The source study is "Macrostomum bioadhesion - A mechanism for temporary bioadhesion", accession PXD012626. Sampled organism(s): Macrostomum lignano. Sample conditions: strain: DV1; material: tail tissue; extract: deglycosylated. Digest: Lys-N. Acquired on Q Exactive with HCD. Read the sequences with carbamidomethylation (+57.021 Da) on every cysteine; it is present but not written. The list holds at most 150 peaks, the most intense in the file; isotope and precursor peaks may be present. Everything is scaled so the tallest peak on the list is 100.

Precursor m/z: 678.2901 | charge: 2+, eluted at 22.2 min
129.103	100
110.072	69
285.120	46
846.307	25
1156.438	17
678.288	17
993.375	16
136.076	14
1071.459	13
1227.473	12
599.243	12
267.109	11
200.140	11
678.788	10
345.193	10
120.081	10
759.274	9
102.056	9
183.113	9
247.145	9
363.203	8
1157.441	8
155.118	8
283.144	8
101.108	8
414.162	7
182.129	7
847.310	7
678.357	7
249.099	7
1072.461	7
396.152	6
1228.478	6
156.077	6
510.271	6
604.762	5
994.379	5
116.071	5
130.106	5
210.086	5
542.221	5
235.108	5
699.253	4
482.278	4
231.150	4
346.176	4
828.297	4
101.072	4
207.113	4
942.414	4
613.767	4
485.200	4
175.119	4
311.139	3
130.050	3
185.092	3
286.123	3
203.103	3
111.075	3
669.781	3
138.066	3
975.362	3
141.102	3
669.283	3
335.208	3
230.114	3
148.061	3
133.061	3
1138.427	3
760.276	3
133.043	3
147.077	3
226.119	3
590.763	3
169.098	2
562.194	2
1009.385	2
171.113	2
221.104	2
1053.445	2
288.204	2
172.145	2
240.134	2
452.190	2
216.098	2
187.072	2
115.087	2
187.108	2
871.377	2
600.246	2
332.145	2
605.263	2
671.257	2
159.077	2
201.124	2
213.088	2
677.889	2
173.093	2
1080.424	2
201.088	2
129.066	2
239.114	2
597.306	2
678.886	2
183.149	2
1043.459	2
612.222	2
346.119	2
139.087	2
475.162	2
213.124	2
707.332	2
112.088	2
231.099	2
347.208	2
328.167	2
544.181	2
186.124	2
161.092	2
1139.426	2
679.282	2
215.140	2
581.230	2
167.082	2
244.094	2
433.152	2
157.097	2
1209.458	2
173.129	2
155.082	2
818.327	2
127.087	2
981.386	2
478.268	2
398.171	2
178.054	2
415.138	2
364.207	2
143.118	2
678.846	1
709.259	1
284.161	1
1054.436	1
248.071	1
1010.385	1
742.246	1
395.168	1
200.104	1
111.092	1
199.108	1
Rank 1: KAYFSCGGAEHE
Confidence: near certain, 99%
Molecular formula: C58H82N16O20S
Calculated monoisotopic mass: 1354.5612 Da
Error: +3.3 ppm
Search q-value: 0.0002
Residues whose order the peaks leave open: none
Annotation:
| m/z | ion |
|---|---|
| 148.061 | y1 |
| 285.120 | y2 |
| 414.162 | y3 |
| 485.200 | y4 |
| 542.221 | y5 |
| 599.243 | y6 |
| 759.274 | y7 |
| 846.307 | y8 |
| 993.375 | y9 |
| 1156.438 | y10 |
| 1227.473 | y11 |
| 200.140 | b2 |
| 363.203 | b3 |
| 510.271 | b4 |
| 597.306 | b5 |
| 871.377 | b8 |
| 942.414 | b9 |
| 1071.459 | b10 |
| 604.762 | b11++ |
| 130.050 | y1-H2O |
| 267.109 | y2-H2O |
| 396.152 | y3-H2O |
| 581.230 | y6-H2O |
| 828.297 | y8-H2O |
| 975.362 | y9-H2O |
| 1138.427 | y10-H2O |
| 1209.458 | y11-H2O |
| 182.129 | b2-H2O |
| 183.113 | b2-NH3 |
| 345.193 | b3-H2O |
| 346.176 | b3-NH3 |
| 1053.445 | b10-H2O |
| 1054.436 | b10-NH3 |
| 101.108 | a1 |
| 172.145 | a2 |
| 335.208 | a3 |
| 482.278 | a4 |
| 1043.459 | a10 |
| 669.283 | p-H2O++ |
| 669.781 | p-NH3++ |
| 678.288 | p++ |
| 101.072 | GA-CO internal |
| 129.066 | GA internal |
| 173.093 | AE-CO internal |
| 201.088 | AE internal |
| 207.113 | AY-CO internal |
| 235.108 | AY internal |
| 248.071 | SC internal |
| 283.144 | YF-CO internal |
| 311.139 | YF internal |
| 346.119 | CGGA internal |
| 395.168 | GAEH internal |
| 398.171 | YFS internal |
| 102.056 | immonium E |
| 110.072 | immonium H |
| 120.081 | immonium F |
| 133.043 | immonium C(cam) |
| 136.076 | immonium Y |
| 111.075 | immonium H iso1 |
| 286.123 | y2 iso1 |
| 364.207 | b3 iso1 |
| 600.246 | y6 iso1 |
| 605.263 | b11++ iso1 |
| 678.788 | p++ iso1 |
| 760.276 | y7 iso1 |
| 847.310 | y8 iso1 |
| 994.379 | y9 iso1 |
| 1072.461 | b10 iso1 |
| 1139.426 | y10-H2O iso1 |
| 1157.441 | y10 iso1 |
| 1228.478 | y11 iso1 |